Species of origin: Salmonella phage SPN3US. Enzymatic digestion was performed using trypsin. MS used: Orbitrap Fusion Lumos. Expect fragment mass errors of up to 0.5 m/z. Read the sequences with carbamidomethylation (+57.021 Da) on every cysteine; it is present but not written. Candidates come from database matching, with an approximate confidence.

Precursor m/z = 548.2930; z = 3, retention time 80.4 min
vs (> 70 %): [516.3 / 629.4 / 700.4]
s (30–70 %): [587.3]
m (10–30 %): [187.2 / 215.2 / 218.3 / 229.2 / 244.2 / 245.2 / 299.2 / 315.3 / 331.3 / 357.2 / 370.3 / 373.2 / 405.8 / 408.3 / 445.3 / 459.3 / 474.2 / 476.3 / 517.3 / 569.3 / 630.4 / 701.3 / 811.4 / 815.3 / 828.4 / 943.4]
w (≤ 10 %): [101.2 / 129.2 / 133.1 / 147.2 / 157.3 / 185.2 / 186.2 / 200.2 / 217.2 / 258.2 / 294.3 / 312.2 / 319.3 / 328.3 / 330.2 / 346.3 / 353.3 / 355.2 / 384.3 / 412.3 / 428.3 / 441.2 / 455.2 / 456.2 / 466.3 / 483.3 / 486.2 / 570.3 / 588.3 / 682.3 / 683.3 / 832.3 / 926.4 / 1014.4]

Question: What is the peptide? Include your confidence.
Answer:
- ITDEQLDQAIANIAK (confidence 99%)

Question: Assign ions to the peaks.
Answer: 147.2 y1 +K; 218.3 y2 +A; 331.3 y3 +I; 445.3 y4 +N; 516.3 y5 +A; 629.4 y6 +I; 315.3 y6 2+; 828.4 y8 +QA; 215.2 b2 +IT; 330.2 b3 +D; 459.3 b4 +E; 587.3 b5 +Q; 815.3 b7 +LD; 408.3 b7 2+; 943.4 b8 +Q; 1014.4 b9 +A; 129.2 y1-H2O; 200.2 y2-H2O; 428.3 y4-NH3; 811.4 y8-NH3; 312.2 b3-H2O; 441.2 b4-H2O; 569.3 b5-H2O; 682.3 b6-H2O; 926.4 b8-NH3; 187.2 a2; 700.4 y7 or b6; 517.3 y5 M+1; 588.3 b5 M+1; 630.4 y6 M+1

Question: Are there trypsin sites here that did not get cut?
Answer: Zero missed sites.

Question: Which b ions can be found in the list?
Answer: b2, b3, b4, b5, b7, b8 and b9.